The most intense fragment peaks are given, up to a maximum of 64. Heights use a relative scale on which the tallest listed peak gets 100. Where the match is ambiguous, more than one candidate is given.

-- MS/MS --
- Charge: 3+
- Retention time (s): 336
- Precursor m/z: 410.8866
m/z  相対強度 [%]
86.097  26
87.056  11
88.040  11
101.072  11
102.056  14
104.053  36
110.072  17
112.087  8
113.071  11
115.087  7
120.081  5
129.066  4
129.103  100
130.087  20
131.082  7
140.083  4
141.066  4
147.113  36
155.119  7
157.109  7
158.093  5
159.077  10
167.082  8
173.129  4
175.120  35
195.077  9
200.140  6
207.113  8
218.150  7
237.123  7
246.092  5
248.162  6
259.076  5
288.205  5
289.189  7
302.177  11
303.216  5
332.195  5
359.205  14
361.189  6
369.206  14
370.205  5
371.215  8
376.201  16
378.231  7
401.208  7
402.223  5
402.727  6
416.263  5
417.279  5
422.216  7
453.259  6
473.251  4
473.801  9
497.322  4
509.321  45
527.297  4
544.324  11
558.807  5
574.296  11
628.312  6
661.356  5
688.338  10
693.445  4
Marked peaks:
- y1-H2O, 129.103
- y1, 147.113
- immonium L/I, 86.097
- y1-NH3, 130.087
- immonium E, 102.056
- immonium D, 88.040
- a1, 87.056
- y6^2, 302.177
- immonium R-NH3, 112.087
- y3, 289.189
- y2, 218.150
- a2, 200.140
- b5, 628.312
- y10^2, 558.807
- y4, 417.279
Call: NLREDGEKAAK (high)
Modified residues: none
Elemental formula: C50H87N17O19
Theoretical neutral mass: 1229.6364 Da
Share of listed intensity explained: 38%
Cleavages seen: 6 of 10
Protein match: Guanine nucleotide-binding protein G(i) subunit alpha-3 (Gnai3, Q9DC51)
Species: Mus musculus
Residues the ladder does not order: L2-D5, G6-E7

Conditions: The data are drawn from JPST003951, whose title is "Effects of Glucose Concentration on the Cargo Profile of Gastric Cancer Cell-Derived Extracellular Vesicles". The sample under study is from Mus musculus. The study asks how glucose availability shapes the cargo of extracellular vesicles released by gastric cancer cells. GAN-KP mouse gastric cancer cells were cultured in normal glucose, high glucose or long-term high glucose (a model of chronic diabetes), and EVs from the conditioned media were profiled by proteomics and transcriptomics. Experimental condition: strain: GAN-KP gastric cancer cells; material: extracellular vesicles from conditioned medium. The enzyme used for digestion was trypsin. Acquisition was done on Q Exactive.